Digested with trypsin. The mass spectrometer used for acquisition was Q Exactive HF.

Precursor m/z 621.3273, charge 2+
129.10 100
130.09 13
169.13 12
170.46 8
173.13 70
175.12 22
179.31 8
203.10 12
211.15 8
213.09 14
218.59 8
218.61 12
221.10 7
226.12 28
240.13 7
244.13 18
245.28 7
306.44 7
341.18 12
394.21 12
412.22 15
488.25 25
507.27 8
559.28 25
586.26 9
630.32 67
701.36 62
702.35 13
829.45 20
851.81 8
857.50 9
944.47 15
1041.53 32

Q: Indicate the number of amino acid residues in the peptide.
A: A total of 12 residues.

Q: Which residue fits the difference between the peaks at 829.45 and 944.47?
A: Taking the difference yields 115.02, in agreement with aspartate (D), residue mass 115.03.

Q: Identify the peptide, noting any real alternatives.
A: SIPDKAAAPSER [99%]

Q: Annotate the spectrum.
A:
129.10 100 unknown
130.09 13 unknown
169.13 12 unknown
170.46 8 unknown
173.13 70 a2+
175.12 22 y1+
179.31 8 unknown
203.10 12 unknown
211.15 8 unknown
213.09 14 int(PD)
218.59 8 unknown
218.61 12 unknown
221.10 7 unknown
226.12 28 unknown
240.13 7 int(AAP)
244.13 18 int(DK)
245.28 7 unknown
306.44 7 unknown
341.18 12 int(PDK)
394.21 12 unknown
412.22 15 int(PDKA)
488.25 25 y4+
507.27 8 unknown
559.28 25 y5+
586.26 9 unknown
630.32 67 y6+
701.36 62 y7+
702.35 13 unknown
829.45 20 y8+
851.81 8 unknown
857.50 9 unknown
944.47 15 y9+
1041.53 32 y10+